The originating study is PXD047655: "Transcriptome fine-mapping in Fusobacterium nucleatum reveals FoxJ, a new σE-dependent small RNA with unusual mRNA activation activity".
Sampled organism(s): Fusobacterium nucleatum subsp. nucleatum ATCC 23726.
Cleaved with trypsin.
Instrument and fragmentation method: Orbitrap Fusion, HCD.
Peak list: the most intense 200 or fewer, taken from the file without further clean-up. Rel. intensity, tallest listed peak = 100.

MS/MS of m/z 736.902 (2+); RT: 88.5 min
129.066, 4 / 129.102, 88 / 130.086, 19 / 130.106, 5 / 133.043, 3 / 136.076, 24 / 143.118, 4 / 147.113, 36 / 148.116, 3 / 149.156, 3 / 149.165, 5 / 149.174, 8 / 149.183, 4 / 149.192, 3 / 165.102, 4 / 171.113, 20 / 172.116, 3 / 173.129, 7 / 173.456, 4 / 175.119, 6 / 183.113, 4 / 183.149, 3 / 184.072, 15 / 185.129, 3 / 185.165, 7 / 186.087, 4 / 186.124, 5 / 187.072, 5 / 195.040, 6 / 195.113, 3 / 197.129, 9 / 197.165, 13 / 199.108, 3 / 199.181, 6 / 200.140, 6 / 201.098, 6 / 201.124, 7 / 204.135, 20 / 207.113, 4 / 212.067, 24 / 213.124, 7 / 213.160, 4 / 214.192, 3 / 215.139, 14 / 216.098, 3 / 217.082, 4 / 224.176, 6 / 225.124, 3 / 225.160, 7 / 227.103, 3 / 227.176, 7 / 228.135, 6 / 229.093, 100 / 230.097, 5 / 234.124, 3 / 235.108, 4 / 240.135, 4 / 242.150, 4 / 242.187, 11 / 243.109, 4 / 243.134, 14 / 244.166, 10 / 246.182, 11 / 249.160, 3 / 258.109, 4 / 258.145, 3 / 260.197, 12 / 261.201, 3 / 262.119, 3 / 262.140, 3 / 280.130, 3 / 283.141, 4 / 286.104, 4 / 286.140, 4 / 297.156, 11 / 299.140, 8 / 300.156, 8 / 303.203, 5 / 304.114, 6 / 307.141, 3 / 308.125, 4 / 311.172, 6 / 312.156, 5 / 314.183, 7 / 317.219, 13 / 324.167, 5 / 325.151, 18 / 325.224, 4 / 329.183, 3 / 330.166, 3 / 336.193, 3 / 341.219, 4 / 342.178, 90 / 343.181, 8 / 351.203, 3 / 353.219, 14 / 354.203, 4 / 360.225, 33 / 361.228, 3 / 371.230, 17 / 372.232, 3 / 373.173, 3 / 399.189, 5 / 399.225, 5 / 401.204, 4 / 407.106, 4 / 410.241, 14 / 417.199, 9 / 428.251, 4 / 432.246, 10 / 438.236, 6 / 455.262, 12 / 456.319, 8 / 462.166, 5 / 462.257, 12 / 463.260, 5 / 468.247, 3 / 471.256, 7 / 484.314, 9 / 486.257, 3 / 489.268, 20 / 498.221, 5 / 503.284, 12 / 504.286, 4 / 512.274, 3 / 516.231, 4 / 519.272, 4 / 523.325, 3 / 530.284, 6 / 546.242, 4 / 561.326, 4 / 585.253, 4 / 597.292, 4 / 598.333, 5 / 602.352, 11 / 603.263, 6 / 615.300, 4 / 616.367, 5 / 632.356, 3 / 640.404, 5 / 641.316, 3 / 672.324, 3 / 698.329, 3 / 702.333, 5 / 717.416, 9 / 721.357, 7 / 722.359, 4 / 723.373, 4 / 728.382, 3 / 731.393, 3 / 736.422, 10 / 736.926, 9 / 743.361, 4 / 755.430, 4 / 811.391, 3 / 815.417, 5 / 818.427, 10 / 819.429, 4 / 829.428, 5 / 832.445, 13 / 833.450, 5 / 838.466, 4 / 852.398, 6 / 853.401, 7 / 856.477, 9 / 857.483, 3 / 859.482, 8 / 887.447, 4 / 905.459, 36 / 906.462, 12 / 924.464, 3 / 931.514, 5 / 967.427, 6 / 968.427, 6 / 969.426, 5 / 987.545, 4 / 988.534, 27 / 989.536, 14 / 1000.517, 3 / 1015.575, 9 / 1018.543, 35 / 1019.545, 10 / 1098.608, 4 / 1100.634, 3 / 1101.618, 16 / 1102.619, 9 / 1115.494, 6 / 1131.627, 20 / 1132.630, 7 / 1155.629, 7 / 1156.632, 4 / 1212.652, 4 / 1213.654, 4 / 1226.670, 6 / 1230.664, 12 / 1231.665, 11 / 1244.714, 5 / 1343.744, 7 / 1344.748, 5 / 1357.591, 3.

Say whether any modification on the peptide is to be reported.
None to report.

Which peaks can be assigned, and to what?
y_1 147.113
y_2 204.135
y_3 303.203
y_4 360.225
y_5 489.268
y_6 602.352
y_7 731.393
y_8 818.427
y_9 905.459
y_10 1018.543
y_11 1131.627
y_12 1244.714
b_2 229.093
b_3 342.178
b_4 455.262
y_1-H2O 129.102
y_1-NH3 130.086
y_2-H2O 186.124
y_5-H2O 471.256
y_8-NH3²⁺ 401.204
y_9-H2O 887.447
b_2-NH3 212.067
b_3-H2O 324.167
b_3-NH3 325.151
b_4-NH3 438.236
a_2 201.098
a_3 314.183
prec-NH3²⁺ 728.382
LS-CO internal 173.129
LS-H2O internal 183.113
EG internal 187.072
LL-CO internal 199.181
NL-CO internal 200.140
LS internal 201.124
EI-CO internal 215.139
SE internal 217.082
EI-H2O internal 225.124
LL internal 227.176
NL internal 228.135
EI internal 243.134
SSE-H2O internal 286.104
EGV internal 286.140
IEG internal 300.156
SSE internal 304.114
SEI-H2O internal 312.156
SEI internal 330.166
NLL internal 341.219
IEGV internal 399.225
LSSE internal 417.199
y_1-H2O+i 130.106
y_1+i 148.116
b_2+i 230.097
b_3+i 343.181
y_4+i 361.228
y_8+i 819.429
y_9+i 906.462
y_10+i 1019.545
y_11+i 1132.630

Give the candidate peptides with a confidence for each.
NNLLLSSEIEGVGK 99%
Probably co-isolated: IGANFDMC[Carbamidomethyl]VSDIK, 2+, precursor 735.34. Ions: b_2 171.113, b_3 242.150, y_2 260.197, y_4 462.257, y_5 561.326, y_6 721.357, y_7 852.398, y_8 967.427